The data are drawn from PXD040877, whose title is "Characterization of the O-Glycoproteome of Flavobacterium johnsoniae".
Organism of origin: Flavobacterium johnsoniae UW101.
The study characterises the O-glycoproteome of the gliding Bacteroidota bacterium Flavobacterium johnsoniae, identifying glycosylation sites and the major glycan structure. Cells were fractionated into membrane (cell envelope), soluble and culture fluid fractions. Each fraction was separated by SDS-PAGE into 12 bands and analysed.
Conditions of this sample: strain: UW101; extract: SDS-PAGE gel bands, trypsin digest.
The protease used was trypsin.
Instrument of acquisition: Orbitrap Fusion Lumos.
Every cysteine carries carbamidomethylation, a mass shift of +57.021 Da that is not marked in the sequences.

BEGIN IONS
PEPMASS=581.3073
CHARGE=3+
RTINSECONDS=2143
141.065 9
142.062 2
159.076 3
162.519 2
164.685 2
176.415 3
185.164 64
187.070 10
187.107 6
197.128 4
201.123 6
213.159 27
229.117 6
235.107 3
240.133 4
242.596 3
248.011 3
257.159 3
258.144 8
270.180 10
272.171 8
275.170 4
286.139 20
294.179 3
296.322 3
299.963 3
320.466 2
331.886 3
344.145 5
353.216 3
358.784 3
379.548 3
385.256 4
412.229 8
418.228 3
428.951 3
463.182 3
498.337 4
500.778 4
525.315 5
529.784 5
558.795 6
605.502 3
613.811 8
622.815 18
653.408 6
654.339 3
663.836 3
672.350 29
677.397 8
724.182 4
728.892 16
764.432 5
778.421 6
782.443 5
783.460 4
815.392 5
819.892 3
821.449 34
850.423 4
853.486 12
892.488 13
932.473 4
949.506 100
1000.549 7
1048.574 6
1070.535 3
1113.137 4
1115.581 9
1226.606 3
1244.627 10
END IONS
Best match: ADVLVEDFAEKIHQK
Estimated probability: 0.99
Other possibilities: nothing close
Modified residues: none
Monoisotopic mass: 1740.9046 Da
Bond coverage: 12 of 14
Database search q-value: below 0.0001
Source protein: Glycine--tRNA ligase (glyQS, A5FLU2)
Annotation:
- y11 2+, 672.350
- b3, 286.139
- y10 2+, 622.815
- y12 2+, 728.892
- y7, 853.486
- b2, 187.070
- y10, 1244.627
- y9, 1115.581
- y10-H2O 2+, 613.811
- a3, 258.144
- y3, 412.229
- y8, 1000.549
- y5, 653.408
- y13 2+, 778.421
- y4, 525.315
- y6-H2O, 764.432
- y6, 782.443
- int. VED, 344.145
- y8 2+, 500.778
- y2, 275.170
- int. EDFA, 463.182
- y2-H2O, 257.159
- y10-H2O, 1226.606
- a2, 159.076
- y11-NH3 2+, 663.836